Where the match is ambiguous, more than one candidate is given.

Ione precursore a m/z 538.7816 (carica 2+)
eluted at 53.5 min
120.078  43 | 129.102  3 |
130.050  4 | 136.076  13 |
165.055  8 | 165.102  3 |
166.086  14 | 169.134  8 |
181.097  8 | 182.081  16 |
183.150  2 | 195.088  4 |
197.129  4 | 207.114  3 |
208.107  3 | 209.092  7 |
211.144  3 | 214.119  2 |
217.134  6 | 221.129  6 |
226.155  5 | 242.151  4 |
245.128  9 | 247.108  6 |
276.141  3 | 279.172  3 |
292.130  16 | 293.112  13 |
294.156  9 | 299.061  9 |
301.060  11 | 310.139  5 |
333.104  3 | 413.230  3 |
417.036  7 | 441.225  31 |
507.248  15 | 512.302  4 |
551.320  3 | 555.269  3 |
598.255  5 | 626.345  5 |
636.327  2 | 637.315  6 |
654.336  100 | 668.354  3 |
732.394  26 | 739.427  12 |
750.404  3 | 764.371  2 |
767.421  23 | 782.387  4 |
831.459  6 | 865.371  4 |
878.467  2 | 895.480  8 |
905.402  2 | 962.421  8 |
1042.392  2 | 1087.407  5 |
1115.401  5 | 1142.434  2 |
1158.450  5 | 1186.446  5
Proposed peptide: HGVFVNIQY (99%)
Modifications: none
Elemental formula: C51H73N13O13
Error: +3.3 ppm
Intensity explained: 48%
Backbone bonds with an ion: 6 of 8
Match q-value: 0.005
Protein: Vacuolar protein sorting-associated protein 26C (VPS26C, O14972)
Location: 110-118
Order taken from the database: H1-G2, V5-N6
Assignments: 654.336 b6+, 441.225 b4+, 767.421 b7+, 292.130 y2-H2O+, 182.081 y1+, 293.112 y2-NH3+, 136.076 Imm-Y, 739.427 a7+, 294.156 b3+, 895.480 b8+, 637.315 b6-NH3+, 626.345 a6+, 310.139 y2+, 195.088 b2+, 242.151 IQ internal, 413.230 a4+, 214.119 VN internal

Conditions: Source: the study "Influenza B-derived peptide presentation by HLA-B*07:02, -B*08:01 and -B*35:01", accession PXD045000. Sample source (organism): Homo sapiens. Sample conditions: strain: C1R.B*35:01; material: B-lymphoblastoid cells; genotype: transfected with HLA-B*35:01; treatment: uninfected; extract: HLA class I peptides immunopurified with W6/32 antibody; fraction: pool 2. No protease digestion was performed before the peptides were measured. These spectra were measured on Q Exactive.